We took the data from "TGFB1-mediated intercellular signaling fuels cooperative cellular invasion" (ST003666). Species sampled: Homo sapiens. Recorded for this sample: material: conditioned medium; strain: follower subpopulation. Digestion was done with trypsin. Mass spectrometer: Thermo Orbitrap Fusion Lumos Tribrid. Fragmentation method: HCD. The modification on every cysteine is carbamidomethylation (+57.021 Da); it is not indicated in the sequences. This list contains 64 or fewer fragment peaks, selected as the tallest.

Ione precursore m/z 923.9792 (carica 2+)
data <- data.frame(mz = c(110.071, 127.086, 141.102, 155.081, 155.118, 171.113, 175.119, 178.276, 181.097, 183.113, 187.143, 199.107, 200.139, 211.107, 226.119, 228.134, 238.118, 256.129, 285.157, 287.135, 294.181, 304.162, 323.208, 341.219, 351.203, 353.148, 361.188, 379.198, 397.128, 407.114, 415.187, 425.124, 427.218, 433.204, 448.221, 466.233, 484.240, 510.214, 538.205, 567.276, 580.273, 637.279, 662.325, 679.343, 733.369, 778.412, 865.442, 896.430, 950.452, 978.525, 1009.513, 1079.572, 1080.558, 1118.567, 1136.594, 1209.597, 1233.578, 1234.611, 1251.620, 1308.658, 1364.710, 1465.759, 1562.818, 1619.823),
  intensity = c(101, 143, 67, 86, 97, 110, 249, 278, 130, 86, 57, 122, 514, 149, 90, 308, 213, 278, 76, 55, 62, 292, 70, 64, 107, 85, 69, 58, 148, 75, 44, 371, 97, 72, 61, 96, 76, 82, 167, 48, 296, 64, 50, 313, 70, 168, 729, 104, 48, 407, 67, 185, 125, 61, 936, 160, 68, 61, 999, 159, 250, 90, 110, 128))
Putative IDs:
* NIGPTLDGTISVVFEER (99%)
PTMs: none; Elemental formula: C81H131N21O28; Monoisotopic mass: 1845.9472 Da; Precursor mass error: -1.8 ppm; Intensity explained: 70%; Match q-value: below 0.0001; Source protein: Plasma alpha-L-fucosidase (FUCA2, Q9BTY2); Protein positions: 336-352; Residues whose order the peaks leave open: N1-I2
Identified fragments:
* 1251.620 = y(11)
* 1136.594 = y(10)
* 865.442 = y(7)
* 200.139 = a(2)
* 978.525 = y(8)
* 679.343 = y(5)
* 228.134 = b(2)
* 580.273 = y(4)
* 304.162 = y(2)
* 256.129 = GPT internal
* 1364.710 = y(12)
* 175.119 = y(1)
* 238.118 = GPT-18 internal
* 1079.572 = y(9)
* 778.412 = y(6)
* 211.107 = b(2)-17
* 127.086 = GP-28 internal
* 181.097 = PT-18 internal
* 1619.823 = y(15)
* 199.107 = PT internal
* 171.113 = IG internal
* 1562.818 = y(14)
* 427.218 = PTLD internal
* 466.233 = b(5)-17
* 1465.759 = y(13)
* 155.081 = GP internal
* 484.240 = PTLDG internal
* 285.157 = b(3)
* 433.204 = y(3)
* 287.135 = y(2)-17